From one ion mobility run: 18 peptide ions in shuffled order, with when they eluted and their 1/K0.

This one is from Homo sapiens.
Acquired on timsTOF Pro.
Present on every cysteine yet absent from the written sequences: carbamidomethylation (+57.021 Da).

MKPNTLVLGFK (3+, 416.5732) RT 50.3 min; 1/K0 = 0.770
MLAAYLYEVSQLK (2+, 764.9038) RT 82.4 min; 1/K0 = 1.086
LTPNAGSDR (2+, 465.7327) RT 13.8 min; 1/K0 = 0.787
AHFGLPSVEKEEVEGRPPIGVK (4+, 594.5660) RT 51.8 min; 1/K0 = 0.901
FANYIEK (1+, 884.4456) RT 32.5 min; 1/K0 = 1.056
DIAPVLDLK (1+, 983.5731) RT 76.6 min; 1/K0 = 1.223
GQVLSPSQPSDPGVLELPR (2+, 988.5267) RT 66.4 min; 1/K0 = 1.154
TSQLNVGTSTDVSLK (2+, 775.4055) RT 47.0 min; 1/K0 = 1.022
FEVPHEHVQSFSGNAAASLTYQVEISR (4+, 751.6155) RT 66.2 min; 1/K0 = 1.071
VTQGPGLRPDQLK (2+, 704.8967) RT 33.2 min; 1/K0 = 1.016
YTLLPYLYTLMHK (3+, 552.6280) RT 91.0 min; 1/K0 = 0.863
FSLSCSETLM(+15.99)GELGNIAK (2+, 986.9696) RT 75.1 min; 1/K0 = 1.168
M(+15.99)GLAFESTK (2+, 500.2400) RT 33.8 min; 1/K0 = 0.835
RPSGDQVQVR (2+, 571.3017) RT 13.3 min; 1/K0 = 0.876
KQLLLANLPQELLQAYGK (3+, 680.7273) RT 91.4 min; 1/K0 = 0.880
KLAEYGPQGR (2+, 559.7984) RT 18.9 min; 1/K0 = 0.875
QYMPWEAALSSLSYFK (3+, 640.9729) RT 104.5 min; 1/K0 = 0.933
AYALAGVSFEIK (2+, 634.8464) RT 71.4 min; 1/K0 = 0.975